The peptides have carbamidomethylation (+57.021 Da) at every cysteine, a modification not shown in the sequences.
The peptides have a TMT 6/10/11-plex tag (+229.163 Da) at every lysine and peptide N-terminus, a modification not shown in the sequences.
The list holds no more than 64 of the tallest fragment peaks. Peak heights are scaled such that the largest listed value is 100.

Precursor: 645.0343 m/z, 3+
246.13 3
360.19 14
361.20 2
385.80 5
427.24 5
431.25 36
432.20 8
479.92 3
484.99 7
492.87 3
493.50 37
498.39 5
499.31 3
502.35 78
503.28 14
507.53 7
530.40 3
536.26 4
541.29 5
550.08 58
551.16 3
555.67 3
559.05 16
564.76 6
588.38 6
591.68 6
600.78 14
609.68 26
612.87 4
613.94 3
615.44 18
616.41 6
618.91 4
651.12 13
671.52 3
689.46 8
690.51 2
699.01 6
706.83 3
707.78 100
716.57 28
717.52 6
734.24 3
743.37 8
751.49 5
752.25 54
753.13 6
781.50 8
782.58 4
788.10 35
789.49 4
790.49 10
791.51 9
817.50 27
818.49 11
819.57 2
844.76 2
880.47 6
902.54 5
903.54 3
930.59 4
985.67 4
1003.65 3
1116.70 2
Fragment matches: b12-18^2+ 707.78 | y5 502.35 | b9-18^2+ 550.08 | b13^2+ 752.25 | b8-18^2+ 493.50 | y4 431.25 | b12^2+ or y7 716.57 | y8 817.50 | b10^2+ 609.68 | y6 615.44 | b9^2+ 559.05 | y5 iso1 503.28 | y3 360.19 | b11-18^2+ 651.12 | y8 iso1 818.49 | b5 689.46 | y4 iso1 432.20 | y6 iso1 616.41 | b4 588.38 | b7 902.54 | y9 930.59 | b5-18 671.52 | b8 1003.65 | b7 iso1 903.54 | y2 246.13 | b9 1116.70 | b5 iso1 690.51 | y3 iso1 361.20
Proposed peptide: ASSITVNTLTTLAANAR [0.99]
Modifications: only the fixed ones | Calculated monoisotopic mass: 1932.0843 Da | Intensity explained: 73% | Bond coverage: 11 of 16 | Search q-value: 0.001

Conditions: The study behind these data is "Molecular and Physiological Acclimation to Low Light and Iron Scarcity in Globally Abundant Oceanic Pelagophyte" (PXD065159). The sample originates from Pelagomonas calceolata. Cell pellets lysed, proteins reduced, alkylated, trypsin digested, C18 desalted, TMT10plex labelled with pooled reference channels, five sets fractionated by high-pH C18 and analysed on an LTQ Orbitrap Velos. Recorded for this sample: strain: CCMP1756; material: cells; medium: Aquil synthetic seawater; mixed conditions: iron replete, deplete and resupply at high and low light, day and night, plus pooled reference; fraction: 10. Proteins were proteolysed with trypsin. Instrument and fragmentation method: LTQ Orbitrap Velos, CID. The fragment scans are low resolution (about ±0.5 m/z).